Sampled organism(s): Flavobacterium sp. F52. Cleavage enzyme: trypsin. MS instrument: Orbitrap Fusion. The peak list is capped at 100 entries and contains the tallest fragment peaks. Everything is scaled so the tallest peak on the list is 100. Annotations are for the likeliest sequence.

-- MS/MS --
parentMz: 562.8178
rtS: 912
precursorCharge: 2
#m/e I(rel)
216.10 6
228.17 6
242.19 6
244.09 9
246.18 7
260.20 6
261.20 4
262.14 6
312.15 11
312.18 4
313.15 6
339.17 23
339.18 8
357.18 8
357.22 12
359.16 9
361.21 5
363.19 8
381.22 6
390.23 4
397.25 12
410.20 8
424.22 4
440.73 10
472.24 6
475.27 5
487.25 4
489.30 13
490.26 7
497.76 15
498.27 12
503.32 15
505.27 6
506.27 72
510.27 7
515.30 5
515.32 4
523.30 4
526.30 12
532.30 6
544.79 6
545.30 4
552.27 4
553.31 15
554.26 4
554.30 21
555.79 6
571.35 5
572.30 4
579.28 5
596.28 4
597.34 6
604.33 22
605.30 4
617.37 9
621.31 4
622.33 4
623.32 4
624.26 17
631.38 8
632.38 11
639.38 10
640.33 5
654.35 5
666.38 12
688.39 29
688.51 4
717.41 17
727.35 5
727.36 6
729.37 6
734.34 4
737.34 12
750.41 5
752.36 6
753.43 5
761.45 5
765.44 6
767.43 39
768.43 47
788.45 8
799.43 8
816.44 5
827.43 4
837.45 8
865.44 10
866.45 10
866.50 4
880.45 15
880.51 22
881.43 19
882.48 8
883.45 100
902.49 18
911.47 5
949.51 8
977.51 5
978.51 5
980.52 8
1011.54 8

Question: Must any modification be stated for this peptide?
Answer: Negative.

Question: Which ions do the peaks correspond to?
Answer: 260.20: y_2, 397.25: y_3, 526.30: y_4, 639.38: y_5, 768.43: y_6, 883.45: y_7, 1011.54: y_8, 506.27: y_8^2, 357.22: b_3, 865.44: b_7, 978.51: b_8, 750.41: y_6-H2O, 497.76: y_8-NH3^2, 424.22: b_7-H2O^2, 837.45: a_7, 554.30: precursor-NH3^2, 866.45: b_7 isotope

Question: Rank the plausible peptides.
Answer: LKDELEHLK
P(correct): 0.99